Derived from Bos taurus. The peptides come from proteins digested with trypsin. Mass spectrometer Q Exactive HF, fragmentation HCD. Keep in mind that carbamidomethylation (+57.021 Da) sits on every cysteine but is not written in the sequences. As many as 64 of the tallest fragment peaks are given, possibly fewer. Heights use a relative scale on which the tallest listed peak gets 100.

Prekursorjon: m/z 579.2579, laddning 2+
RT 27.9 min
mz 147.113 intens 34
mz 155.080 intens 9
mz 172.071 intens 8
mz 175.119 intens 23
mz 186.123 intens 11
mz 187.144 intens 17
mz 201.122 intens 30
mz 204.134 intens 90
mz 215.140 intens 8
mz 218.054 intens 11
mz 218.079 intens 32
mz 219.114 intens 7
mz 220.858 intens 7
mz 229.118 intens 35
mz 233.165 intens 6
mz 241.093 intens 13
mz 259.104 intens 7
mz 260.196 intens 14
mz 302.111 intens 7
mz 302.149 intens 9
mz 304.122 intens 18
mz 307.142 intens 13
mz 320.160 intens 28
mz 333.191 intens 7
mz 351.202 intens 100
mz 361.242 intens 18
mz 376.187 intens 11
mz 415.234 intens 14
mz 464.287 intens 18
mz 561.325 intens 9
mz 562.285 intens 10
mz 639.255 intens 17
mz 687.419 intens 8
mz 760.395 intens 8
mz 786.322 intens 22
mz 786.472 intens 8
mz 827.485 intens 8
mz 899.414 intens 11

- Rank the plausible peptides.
  NGSLFCTACK
Confidence: 0.99

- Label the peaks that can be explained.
  147.113 (y1); 786.322 (y6); 639.255 (y5); 241.093 (b3-H2O); 307.142 (y2); 899.414 (y7); 172.071 (b2); 259.104 (b3)

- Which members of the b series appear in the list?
  b2 and b3.